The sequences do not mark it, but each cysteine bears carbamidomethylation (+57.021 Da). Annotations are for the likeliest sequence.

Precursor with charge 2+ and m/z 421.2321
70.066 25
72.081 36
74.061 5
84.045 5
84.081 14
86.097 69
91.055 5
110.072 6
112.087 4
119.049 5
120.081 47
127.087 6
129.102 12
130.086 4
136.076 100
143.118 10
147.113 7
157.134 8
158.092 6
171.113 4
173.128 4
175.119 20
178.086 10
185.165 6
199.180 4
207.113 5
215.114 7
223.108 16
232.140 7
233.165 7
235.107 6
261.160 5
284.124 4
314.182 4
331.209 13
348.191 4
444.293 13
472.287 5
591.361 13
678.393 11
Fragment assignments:
* 175.119 = y(1)
* 232.140 = y(2)
* 331.209 = y(3)
* 444.293 = y(4)
* 591.361 = y(5)
* 678.393 = y(6)
* 158.092 = y(1)-NH3
* 215.114 = y(2)-NH3
* 314.182 = y(3)-NH3
* 223.108 = a(2)
* 207.113 = int SF-CO
* 233.165 = int FL-CO
* 235.107 = int SF
* 261.160 = int FL
* 348.191 = int SFL
* 72.081 = immonium V
* 86.097 = immonium L/I
* 112.087 = immonium R-NH3
* 120.081 = immonium F
* 136.076 = immonium Y
Likeliest peptide: YSFLVGR 0.99
PTMs: none
Chemical formula: C40H60N10O10
Error: +0.3 ppm
Explained intensity: 72%
Backbone bonds with an ion: 6 of 6
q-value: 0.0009

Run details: The digestion used trypsin. Fragmentation by HCD.